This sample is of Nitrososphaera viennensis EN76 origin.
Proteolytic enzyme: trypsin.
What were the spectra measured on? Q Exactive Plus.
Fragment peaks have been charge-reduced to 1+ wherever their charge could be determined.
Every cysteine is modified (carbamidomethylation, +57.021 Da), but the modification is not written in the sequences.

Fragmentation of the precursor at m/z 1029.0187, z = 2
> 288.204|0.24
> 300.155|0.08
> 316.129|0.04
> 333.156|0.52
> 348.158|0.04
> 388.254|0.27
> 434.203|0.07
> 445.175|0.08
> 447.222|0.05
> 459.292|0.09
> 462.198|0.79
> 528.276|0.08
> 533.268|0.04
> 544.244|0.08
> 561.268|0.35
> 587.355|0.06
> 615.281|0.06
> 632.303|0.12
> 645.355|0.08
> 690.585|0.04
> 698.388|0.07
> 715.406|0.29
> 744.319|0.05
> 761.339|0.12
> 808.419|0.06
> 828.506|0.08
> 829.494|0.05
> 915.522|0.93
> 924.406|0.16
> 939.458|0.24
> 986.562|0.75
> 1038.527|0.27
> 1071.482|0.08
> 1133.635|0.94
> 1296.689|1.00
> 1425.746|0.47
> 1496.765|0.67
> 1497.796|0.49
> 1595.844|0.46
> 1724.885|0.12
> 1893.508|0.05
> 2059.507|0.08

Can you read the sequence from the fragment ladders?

The precursor sits at m/z 1029.0187 with charge 2+, so the neutral mass is 2056.023 Da.

y ladder (C-terminus first), start = water + proton (19.018):
y ion 388.254: +369.236 = unidentified residues
y ion 459.292: +71.038 = A
y ion 587.355: +128.063 = Q
y ion 715.406: +128.051 = Q
y ion 828.506: +113.100 = L/I
y ion 915.522: +87.016 = S
y ion 986.562: +71.040 = A
y ion 1133.635: +147.073 = F
y ion 1296.689: +163.054 = Y
y ion 1425.746: +129.057 = E
y ion 1496.765: +71.019 = A
y ion 1595.844: +99.079 = V
y ion 1724.885: +129.041 = E
Final y -> MH+: 332.15 = unidentified residues

Series: b; read from: N-terminus; start: a proton (1.007):
b ion 333.156: +332.149 = unidentified residues
b ion 462.198: +129.042 = E
b ion 561.268: +99.070 = V
b ion 632.303: +71.035 = A
b ion 761.339: +129.036 = E
b ion 924.406: +163.067 = Y
b ion 1071.482: +147.076 = F

The steps fix [332.149 Da]EVAEYFASLQQA[369.236 Da], where a mass stands for residues that they leave open. Read L as L or I.

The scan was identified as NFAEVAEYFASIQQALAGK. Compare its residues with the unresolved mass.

The gap of 332.149 is NFA, calculated 332.148.
The gap of 369.236 is LAGK, calculated 369.238.
The whole peptide comes to 2056.027 Da, against 2056.023 measured.

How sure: 0.99
What each peak is: 300.16 is internal-AEV, 316.13 is b3-NH3, 333.16 is b3, 388.25 is y4, 434.20 is a4, 445.18 is b4-NH3, 447.22 is internal-FAEV, 459.29 is y5, 462.20 is b4, 533.27 is a5, 544.24 is b5-NH3, 561.27 is b5, 587.36 is y6, 615.28 is b6-NH3, 632.30 is b6, 698.39 is y7-NH3, 715.41 is y7, 744.32 is b7-NH3, 761.34 is b7, 828.51 is y8, 915.52 is y9, 924.41 is b8, 986.56 is y10, 1071.48 is b9, 1133.64 is y11, 1296.69 is y12, 1425.75 is y13, 1496.77 is y14, 1595.84 is y15, 1724.89 is y16